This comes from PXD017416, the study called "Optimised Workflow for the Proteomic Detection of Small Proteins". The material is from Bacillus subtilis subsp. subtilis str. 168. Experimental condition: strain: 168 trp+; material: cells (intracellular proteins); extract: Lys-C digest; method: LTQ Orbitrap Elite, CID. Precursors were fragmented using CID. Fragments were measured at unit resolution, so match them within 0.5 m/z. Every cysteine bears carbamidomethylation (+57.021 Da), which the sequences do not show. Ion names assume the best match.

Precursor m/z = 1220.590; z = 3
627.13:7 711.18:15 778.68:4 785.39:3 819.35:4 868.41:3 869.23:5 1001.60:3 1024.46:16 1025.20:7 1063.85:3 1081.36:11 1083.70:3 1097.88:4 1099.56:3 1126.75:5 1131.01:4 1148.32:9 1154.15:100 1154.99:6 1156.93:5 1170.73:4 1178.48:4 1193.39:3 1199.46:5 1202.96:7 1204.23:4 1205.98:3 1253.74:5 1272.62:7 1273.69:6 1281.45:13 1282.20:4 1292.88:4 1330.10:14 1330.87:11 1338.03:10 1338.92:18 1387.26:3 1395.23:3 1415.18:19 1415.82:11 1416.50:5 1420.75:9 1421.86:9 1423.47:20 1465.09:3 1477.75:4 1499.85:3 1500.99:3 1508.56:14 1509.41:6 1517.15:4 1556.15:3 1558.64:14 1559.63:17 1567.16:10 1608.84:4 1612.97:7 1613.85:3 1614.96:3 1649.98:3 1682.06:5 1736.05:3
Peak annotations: no assignments
Plausible peptides: not identified